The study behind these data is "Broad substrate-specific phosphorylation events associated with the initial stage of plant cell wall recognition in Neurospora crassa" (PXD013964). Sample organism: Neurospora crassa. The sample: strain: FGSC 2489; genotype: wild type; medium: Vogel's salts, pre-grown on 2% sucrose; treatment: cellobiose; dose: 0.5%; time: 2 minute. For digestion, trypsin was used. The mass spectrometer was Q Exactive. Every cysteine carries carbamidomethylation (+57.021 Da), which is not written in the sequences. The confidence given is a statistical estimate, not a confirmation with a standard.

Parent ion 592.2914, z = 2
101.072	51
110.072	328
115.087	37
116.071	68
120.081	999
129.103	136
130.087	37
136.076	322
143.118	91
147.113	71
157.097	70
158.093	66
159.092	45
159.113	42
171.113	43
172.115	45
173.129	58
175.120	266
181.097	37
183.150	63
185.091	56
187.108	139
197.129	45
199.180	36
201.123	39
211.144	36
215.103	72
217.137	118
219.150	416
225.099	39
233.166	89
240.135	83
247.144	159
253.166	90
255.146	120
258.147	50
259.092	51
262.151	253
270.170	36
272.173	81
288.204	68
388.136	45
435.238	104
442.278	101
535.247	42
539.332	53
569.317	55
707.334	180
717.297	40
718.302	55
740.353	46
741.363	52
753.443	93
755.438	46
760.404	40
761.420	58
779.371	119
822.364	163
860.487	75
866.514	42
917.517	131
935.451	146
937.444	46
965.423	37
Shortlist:
1) VGTFPFSAN(deam)SR (98%)
Modified residues: deamidation on N9
Mass error: +1.1 ppm
Explained intensity: 31%
Backbone bonds with an ion: 6 of 10
From protein: Dihydrolipoyl dehydrogenase (NCU02407, Q7S477)
Position in protein: 414-424
Precursor neutral mass: 1182.568 Da
Stretches of unproven order: V1-G2, P5-F6, S7-N9
Matched peaks:
immonium F: 120.081
a2: 129.103
b2: 157.097
y1-NH3: 158.093
y1: 175.120
b3-H2O: 240.135
b3: 258.147
y2: 262.151
y5: 535.247
y7: 779.371